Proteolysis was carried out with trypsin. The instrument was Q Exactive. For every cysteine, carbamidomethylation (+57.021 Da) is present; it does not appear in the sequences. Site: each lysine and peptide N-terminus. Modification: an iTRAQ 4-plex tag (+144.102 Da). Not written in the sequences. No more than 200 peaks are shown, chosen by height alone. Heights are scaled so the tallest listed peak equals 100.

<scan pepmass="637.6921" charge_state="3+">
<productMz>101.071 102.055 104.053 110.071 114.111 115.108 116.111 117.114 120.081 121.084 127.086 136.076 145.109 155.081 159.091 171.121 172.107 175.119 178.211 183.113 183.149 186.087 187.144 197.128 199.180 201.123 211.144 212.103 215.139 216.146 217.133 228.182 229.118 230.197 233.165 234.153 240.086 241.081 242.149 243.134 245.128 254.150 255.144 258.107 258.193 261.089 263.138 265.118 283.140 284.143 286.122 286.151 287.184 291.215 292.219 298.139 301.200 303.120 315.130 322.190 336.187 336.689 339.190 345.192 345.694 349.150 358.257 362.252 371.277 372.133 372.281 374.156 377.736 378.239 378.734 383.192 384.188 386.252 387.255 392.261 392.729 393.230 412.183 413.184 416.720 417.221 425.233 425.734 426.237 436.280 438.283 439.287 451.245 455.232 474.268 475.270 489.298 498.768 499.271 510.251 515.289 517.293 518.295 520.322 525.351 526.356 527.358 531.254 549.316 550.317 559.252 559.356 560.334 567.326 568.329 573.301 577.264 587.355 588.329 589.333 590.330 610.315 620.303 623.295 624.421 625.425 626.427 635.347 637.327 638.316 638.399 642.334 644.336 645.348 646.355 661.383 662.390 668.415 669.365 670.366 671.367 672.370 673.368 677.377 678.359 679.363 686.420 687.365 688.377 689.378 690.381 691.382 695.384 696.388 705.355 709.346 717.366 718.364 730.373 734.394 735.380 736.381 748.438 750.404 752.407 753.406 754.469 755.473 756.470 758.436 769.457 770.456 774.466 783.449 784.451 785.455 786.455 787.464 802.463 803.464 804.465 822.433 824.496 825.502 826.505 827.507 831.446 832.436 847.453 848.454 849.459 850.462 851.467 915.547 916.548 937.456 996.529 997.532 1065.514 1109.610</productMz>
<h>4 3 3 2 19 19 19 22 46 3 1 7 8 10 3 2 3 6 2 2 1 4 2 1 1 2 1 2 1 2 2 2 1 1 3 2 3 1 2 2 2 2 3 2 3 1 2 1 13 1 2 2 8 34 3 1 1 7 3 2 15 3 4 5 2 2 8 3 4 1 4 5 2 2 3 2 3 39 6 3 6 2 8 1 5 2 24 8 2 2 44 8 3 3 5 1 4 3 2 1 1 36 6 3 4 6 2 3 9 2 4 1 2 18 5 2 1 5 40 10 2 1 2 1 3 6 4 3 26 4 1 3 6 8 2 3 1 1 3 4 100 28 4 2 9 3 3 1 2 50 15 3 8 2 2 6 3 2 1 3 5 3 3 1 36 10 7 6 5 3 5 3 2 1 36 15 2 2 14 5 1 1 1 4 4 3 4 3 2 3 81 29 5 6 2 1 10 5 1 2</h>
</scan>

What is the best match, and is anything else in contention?
AAVMATLLFPGQEFK
Reliability: 0.99
Other contenders: none

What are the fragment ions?
101.071 Imm-Q
102.055 Imm-E
104.053 Imm-M
114.111 reporter ion
115.108 reporter ion
116.111 reporter ion
117.114 reporter ion
120.081 Imm-F
121.084 Imm-F isotope
127.086 int(PG-CO)
145.109 intact tag
155.081 int(PG)
186.087 int(GQ)
187.144 int(TL-CO)
197.128 int(TL-H2O)
215.139 int(TL)
216.146 b1
217.133 int(FP-CO)
245.128 int(FP)
258.107 int(QE)
283.140 int(PGQ)
284.143 int(PGQ) isotope
287.184 b2
291.215 y1
292.219 y1 isotope
315.130 int(GQE)
339.190 y4-H2O^2
358.257 a3
386.252 b3
387.255 b3 isotope
412.183 int(PGQE)
413.184 int(PGQE) isotope
416.720 y6-NH3^2
417.221 y6-NH3^2 isotope
425.233 y6^2
425.734 y6^2 isotope
426.237 y6^2 2nd isotope
438.283 y2
439.287 y2 isotope
489.298 a4
498.768 y7^2
499.271 y7^2 isotope
517.293 b4
518.295 b4 isotope
549.316 y3-H2O
550.317 y3-H2O isotope
559.252 int(PGQEF)
560.334 a5
567.326 y3
568.329 y3 isotope
588.329 b5
589.333 b5 isotope
661.383 a6
662.390 a6 isotope
671.367 b6-H2O
672.370 b6-H2O isotope
673.368 b6-H2O 2nd isotope
677.377 y4-H2O
678.359 y4-NH3
679.363 y4-NH3 isotope
689.378 b6
690.381 b6 isotope
691.382 b6 2nd isotope
695.384 y4
696.388 y4 isotope
734.394 y5-H2O
735.380 y5-NH3
736.381 y5-NH3 isotope
752.407 y5
753.406 y5 isotope
774.466 a7
784.451 b7-H2O
785.455 b7-H2O isotope
786.455 b7-H2O 2nd isotope
787.464 b7-H2O 3rd isotope
802.463 b7
803.464 b7 isotope
804.465 b7 2nd isotope
831.446 y6-H2O
832.436 y6-NH3
849.459 y6
850.462 y6 isotope
851.467 y6 2nd isotope
915.547 b8
916.548 b8 isotope
996.529 y7
997.532 y7 isotope
1109.610 y8

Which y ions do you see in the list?
y1, y2, y3, y4, y5, y6, y7 and y8.